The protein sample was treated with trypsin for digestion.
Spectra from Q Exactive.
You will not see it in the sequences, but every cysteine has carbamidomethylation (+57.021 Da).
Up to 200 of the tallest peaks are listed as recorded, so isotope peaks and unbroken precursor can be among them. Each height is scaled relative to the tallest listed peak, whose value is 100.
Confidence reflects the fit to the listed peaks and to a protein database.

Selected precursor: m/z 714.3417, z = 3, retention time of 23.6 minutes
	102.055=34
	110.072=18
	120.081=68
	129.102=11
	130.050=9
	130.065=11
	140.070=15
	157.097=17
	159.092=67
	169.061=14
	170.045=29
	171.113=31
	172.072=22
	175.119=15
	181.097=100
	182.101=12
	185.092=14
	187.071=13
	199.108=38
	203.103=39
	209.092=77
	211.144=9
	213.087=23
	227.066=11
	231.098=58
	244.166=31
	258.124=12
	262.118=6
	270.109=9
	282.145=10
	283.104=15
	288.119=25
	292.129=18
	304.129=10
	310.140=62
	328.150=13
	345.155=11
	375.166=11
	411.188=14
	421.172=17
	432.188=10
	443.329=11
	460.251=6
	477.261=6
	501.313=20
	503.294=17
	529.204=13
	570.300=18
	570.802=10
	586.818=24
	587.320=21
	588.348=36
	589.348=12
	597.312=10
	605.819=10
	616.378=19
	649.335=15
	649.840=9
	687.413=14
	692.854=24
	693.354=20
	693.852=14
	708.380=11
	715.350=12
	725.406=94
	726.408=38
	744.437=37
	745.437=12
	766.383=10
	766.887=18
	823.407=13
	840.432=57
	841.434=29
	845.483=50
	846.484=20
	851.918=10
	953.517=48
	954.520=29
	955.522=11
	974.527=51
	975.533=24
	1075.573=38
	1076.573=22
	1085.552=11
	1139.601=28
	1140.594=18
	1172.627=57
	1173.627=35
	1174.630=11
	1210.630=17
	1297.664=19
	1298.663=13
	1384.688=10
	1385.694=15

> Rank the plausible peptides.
{"(-17.03)-QPTEGNFSSAWIDHSTRPK": "99%"}

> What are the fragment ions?
102.055: immonium E, 110.072: immonium H, 120.081: immonium F, 129.102: y1-H2O, 159.092: immonium W, 169.061: int EG-H2O, 171.113: int PT-CO, 172.072: int GN, 181.097: a2, 182.101: a2 isotope, 187.071: int EG, 199.108: int PT, 203.103: int TE-CO, 209.092: b2, 213.087: int TE-H2O, 231.098: int TE, 244.166: y2, 258.124: int AW, 262.118: int NF, 270.109: int TEG-H2O, 282.145: a3, 288.119: int TEG, 292.129: b3-H2O, 310.140: b3, 328.150: int PTE, 345.155: int SAW, 421.172: b4-H2O, 432.188: int SSAW, 477.261: y8(2+), 501.313: y4, 570.300: y9(2+), 570.802: y9(2+) isotope, 588.348: y5, 589.348: y5 isotope, 597.312: y10-NH3(2+), 605.819: y10(2+), 649.335: y11(2+), 649.840: y11(2+) isotope, 692.854: y12(2+), 693.354: y12(2+) isotope, 693.852: y12(2+) 2nd isotope, 708.380: y6-NH3, 725.406: y6, 726.408: y6 isotope, 766.383: y13(2+), 766.887: y13(2+) isotope, 823.407: y14(2+), 840.432: y7, 841.434: y7 isotope, 851.918: y15(2+), 953.517: y8, 954.520: y8 isotope, 955.522: y8 2nd isotope, 1139.601: y9, 1140.594: y9 isotope, 1210.630: y10, 1297.664: y11, 1298.663: y11 isotope, 1384.688: y12, 1385.694: y12 isotope

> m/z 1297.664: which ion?
m/z 1297.664 corresponds to y11, i.e. the last 11 residues (SAWIDHSTRPK), charge 1+.

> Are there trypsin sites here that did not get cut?
No, none.

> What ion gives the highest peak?
The peak at m/z 181.097 belongs to a2, i.e. the first 2 residues (QP), charge 1+, minus CO.